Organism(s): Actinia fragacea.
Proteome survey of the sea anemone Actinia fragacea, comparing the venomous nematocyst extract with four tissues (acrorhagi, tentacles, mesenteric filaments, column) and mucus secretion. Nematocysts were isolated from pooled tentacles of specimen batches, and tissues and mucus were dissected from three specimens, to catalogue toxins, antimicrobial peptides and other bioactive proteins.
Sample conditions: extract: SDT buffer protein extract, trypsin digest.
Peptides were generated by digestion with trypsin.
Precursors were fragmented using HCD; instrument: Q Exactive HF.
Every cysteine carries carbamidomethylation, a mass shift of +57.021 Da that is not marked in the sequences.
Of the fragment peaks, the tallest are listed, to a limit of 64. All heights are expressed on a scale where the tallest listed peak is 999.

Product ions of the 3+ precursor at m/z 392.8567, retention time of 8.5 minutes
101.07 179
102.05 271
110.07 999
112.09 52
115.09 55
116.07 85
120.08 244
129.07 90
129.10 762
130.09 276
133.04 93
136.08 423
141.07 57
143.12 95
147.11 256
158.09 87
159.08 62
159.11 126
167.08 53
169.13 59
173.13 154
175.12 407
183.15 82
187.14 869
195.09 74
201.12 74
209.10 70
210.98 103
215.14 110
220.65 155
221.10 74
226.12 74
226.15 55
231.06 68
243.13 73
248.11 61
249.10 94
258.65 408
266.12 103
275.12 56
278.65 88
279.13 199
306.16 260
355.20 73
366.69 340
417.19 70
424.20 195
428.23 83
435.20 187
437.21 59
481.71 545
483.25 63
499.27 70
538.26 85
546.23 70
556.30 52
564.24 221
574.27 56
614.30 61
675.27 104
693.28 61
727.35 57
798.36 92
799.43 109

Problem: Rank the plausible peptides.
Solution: TLDDTDAGGRR
Confidence: 99%

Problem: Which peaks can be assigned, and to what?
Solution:
ion	m/z
imm(R-NH3)	112.09
y1-NH3	158.09
y1	175.12
a2	187.14
b2	215.14
y5^2	258.65
y7^2	366.69
y8^2	424.20
y4-NH3	428.23
y9^2	481.71
y5-NH3	499.27
y10^2	538.26
y6-NH3	614.30

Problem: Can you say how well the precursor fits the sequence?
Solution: m/z (calc) = 392.8583; error = -4.1 ppm.

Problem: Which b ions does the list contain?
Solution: b2.

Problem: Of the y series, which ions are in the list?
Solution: y1, y5, y7, y8, y9 and y10.

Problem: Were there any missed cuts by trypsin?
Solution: Uncut after R10; total 1.